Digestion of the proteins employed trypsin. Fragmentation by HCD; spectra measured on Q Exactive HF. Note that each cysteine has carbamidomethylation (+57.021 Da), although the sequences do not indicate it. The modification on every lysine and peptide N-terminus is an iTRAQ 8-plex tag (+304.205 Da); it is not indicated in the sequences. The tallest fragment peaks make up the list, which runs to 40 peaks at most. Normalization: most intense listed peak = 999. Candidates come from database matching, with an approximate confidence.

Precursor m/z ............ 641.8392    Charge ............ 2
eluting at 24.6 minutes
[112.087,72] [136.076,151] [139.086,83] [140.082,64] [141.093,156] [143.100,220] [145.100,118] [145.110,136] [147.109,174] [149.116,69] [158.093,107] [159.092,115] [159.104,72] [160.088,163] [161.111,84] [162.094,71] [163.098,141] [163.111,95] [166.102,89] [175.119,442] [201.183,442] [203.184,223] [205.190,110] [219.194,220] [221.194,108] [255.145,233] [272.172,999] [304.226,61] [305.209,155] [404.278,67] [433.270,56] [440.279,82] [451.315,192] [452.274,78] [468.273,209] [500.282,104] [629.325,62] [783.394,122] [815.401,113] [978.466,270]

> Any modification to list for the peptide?
Modifications to report: none.

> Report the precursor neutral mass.
By the relation M = (m/z − 1.00728) × 2, M is 1281.664 Da.

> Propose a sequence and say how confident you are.
  YWEVEPR (98%)

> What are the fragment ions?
{"112.087": "immonium R-NH3", "136.076": "immonium Y", "158.093": "y1-NH3", "159.092": "immonium W", "175.119": "y1", "255.145": "y2-NH3", "272.172": "y2", "440.279": "a1", "468.273": "b1", "500.282": "y4", "629.325": "y5", "783.394": "b3", "815.401": "y6"}

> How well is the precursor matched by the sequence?
Compared with the calculated m/z (641.8403), the error amounts to -1.7 ppm.

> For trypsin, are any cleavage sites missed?
The peptide contains none.

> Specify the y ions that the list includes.
y1, y2, y4, y5 and y6.

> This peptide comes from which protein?
glutamate decarboxylase (MAE_41860, B0JS50), residues 175 to 181.